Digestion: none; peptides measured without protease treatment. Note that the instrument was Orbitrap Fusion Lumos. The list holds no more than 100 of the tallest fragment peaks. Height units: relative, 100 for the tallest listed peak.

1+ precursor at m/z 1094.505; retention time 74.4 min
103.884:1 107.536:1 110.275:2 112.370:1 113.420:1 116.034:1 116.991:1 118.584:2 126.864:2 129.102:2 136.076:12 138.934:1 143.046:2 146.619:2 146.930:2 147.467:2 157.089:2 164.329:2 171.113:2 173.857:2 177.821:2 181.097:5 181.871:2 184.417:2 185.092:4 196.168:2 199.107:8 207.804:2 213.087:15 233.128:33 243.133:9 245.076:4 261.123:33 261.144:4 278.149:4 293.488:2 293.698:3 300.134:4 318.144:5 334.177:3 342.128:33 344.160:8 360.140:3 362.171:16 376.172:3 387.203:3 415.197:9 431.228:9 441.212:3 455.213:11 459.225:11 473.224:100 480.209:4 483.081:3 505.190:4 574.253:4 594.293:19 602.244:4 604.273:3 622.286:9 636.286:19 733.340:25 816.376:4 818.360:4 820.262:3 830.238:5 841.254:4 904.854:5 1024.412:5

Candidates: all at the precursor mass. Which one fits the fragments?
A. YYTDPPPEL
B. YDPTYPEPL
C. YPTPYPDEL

C

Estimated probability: 99%
Annotation: 261.144 y2; 376.172 y3; 473.224 y4; 636.286 y5; 733.340 y6; 261.123 b2; 362.171 b3; 459.225 b4; 622.286 b5; 243.133 y2-H2O; 455.213 y4-H2O; 816.376 y7-H2O; 441.212 b4-H2O; 604.273 b5-H2O; 233.128 a2; 334.177 a3; 431.228 a4; 594.293 a5; 171.113 int. PT-CO; 181.097 int. PT-H2O; 185.092 int. PD-CO; 199.107 int. PT; 213.087 int. PD; 245.076 int. DE; 342.128 int. PDE; 505.190 int. YPDE; 602.244 int. PYPDE; 136.076 Y immonium